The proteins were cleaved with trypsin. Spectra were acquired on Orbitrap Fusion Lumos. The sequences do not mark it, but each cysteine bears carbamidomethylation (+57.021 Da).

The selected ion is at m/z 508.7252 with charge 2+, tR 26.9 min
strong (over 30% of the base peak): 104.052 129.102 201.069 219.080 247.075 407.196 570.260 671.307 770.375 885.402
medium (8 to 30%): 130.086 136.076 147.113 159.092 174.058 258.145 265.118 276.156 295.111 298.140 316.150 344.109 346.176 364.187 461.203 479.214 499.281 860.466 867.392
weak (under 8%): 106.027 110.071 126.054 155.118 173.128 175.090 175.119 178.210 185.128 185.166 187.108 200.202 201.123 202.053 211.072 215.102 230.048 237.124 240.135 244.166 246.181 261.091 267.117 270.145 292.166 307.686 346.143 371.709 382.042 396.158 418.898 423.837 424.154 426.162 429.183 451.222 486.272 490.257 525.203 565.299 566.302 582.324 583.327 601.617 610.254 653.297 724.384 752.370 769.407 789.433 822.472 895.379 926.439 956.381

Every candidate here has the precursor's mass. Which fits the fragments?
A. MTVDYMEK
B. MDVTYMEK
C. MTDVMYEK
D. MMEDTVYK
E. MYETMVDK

Answer: B
Number of matched b and y ions: 6 for A, 10 for B, 4 for C, 2 for D and 5 for E.

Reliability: 0.99
Annotation: y(1) = 147.113; y(2) = 276.156; y(3) = 407.196; y(4) = 570.260; y(5) = 671.307; y(6) = 770.375; y(7) = 885.402; b(2) = 247.075; b(3) = 346.143; b(5) = 610.254; y(1)-H2O = 129.102; y(1)-NH3 = 130.086; y(2)-H2O = 258.145; y(5)-H2O = 653.297; y(6)-H2O = 752.370; y(7)-H2O = 867.392; b(4)-H2O = 429.183; a(2) = 219.080; int(VT-CO) = 173.128; int(DV-CO) = 187.108; int(VT) = 201.123; int(DV) = 215.102; int(TY-CO) = 237.124; int(ME) = 261.091; int(TY) = 265.118; int(YM-CO) = 267.117; int(YM) = 295.111; int(DVT-H2O) = 298.140; int(DVT) = 316.150; int(VTY-H2O) = 346.176; int(VTY) = 364.187; int(TYM) = 396.158; int(YME) = 424.154; int(DVTY) = 479.214; int(TYME) = 525.203; imm(M) = 104.052; imm(Y) = 136.076